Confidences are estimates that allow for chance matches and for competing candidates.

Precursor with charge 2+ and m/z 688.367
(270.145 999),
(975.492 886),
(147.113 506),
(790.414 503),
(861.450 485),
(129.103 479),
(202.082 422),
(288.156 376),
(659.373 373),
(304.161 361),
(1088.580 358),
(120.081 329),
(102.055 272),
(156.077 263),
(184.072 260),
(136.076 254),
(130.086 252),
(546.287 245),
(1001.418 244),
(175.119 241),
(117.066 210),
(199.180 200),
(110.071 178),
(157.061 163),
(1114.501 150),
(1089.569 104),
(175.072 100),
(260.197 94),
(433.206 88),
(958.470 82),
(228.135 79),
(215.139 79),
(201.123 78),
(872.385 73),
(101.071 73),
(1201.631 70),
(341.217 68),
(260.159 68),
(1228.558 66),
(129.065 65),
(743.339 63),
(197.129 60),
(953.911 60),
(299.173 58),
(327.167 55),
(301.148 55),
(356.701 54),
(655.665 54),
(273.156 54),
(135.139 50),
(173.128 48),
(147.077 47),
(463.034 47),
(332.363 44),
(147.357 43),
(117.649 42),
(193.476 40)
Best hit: SSLLNAMLLEER
Assignment confidence: 0.99
Elemental formula: C58H102N16O20S
Theoretical neutral mass: 1374.7177 Da
Protein match: tRNA modification GTPase MnmE (mnmE, O25991)
Location: 238-249
Measured neutral mass: 1374.719 Da
Order not shown by the fragments: none
Identified fragments: E immonium at 102.055 | a2 at 147.077 | b2-H2O at 157.061 | int SL-CO at 173.128 | b2 at 175.072 | y1 at 175.119 | int SL at 201.123 | int LN at 228.135 | a3 at 260.159 | b3-H2O at 270.145 | b3 at 288.156 | int LNA at 299.173 | y2 at 304.161 | int LLN at 341.217 | y3 at 433.206 | y4 at 546.287 | y5 at 659.373 | y6 at 790.414 | y7 at 861.450 | y8-NH3 at 958.470 | y8 at 975.492 | y9 at 1088.580

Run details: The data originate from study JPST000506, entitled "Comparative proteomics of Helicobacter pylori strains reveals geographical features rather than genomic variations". Experimental condition: organism: Helicobacter pylori. Proteins were subjected to digestion with trypsin.